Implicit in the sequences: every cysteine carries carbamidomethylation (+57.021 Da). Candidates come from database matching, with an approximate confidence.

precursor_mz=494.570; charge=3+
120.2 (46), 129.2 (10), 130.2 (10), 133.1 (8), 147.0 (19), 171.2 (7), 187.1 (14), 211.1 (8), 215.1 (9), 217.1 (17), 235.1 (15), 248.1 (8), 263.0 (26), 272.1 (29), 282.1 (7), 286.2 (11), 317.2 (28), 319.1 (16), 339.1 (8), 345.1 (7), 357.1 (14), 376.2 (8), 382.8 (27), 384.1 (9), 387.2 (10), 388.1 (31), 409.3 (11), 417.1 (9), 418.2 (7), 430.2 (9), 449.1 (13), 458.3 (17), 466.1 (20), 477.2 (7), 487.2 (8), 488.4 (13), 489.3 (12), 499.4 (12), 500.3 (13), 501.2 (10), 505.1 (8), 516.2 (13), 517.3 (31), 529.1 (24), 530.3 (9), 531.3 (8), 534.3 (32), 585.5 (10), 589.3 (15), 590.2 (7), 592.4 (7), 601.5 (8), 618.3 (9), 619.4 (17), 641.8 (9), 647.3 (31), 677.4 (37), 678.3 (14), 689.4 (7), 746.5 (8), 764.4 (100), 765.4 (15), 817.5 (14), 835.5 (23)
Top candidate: FDVGDLASCEAGIK
Match confidence: 0.99
PTMs: only the fixed ones
Elemental formula: C63H100N16O23S
Calculated monoisotopic mass: 1480.6868 Da
Bonds covered: 9 of 13
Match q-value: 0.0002
Precursor neutral mass: 1480.688 Da
Assigned peaks:
764.4 y7
120.2 imm. F
677.4 y6
534.3 b5
647.3 b6
388.1 y4
517.3 y5
317.2 y3
382.8 y7 2+
263.0 b2
835.5 y8
147.0 y1
765.4 y7 iso1
235.1 a2
678.3 y6 iso1
500.3 y5-NH3
516.2 b5-H2O
499.4 y5-H2O
129.2 y1-H2O
601.5 y12-H2O 2+

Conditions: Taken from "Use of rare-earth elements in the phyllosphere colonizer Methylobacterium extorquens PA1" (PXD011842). Taxon: Methylorubrum extorquens PA1. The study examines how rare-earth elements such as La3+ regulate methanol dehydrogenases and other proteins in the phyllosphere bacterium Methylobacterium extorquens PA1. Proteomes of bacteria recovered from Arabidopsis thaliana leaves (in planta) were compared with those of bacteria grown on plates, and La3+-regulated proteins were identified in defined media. Sample conditions: strain: PA1; material: bacterial cells. The sample was digested using trypsin. Tandem mass spectra were obtained on Orbitrap Fusion by means of HCD fragmentation. The fragment scans are low resolution (about ±0.5 m/z).